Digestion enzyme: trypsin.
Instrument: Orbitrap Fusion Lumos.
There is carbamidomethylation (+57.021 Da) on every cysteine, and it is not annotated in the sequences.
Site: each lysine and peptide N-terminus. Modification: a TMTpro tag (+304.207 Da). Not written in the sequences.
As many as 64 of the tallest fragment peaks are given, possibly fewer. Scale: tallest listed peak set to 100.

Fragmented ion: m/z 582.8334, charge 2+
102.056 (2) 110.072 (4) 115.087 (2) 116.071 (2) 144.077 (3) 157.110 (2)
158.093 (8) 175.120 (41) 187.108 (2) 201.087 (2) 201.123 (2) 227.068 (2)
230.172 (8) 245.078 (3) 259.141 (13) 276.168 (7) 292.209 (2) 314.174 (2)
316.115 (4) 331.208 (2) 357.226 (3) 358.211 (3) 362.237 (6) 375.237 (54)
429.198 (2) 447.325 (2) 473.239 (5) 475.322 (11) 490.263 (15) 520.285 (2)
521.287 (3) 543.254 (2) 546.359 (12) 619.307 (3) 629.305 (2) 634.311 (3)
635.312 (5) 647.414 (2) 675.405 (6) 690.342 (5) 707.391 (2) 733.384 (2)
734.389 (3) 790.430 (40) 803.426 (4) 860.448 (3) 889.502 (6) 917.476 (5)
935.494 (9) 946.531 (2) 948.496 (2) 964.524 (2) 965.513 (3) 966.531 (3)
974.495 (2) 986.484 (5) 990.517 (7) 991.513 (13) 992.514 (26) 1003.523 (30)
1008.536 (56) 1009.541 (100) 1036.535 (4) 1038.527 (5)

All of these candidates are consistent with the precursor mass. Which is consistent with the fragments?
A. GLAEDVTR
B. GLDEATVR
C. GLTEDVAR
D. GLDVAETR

The answer is GLAEDVTR, option A. b and y ions with a match: 13 for A, 7 for B, 5 for C and 7 for D.

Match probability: 99%
Peak assignments: {"102.056": "immonium E", "157.110": "y1-H2O+", "158.093": "y1-NH3+", "175.120": "y1+", "201.087": "AE internal", "201.123": "VT internal", "227.068": "ED-H2O internal", "245.078": "ED internal", "259.141": "y2-NH3+", "276.168": "y2+", "314.174": "LAE internal", "316.115": "AED internal", "357.226": "y3-H2O+", "358.211": "y3-NH3+", "362.237": "b1+", "375.237": "y3+", "429.198": "LAED internal", "447.325": "a2+", "473.239": "y4-NH3+", "475.322": "b2+", "490.263": "y4+", "546.359": "b3+", "619.307": "y5+", "675.405": "b4+", "690.342": "y6+", "790.430": "b5+", "803.426": "y7+", "889.502": "b6+"}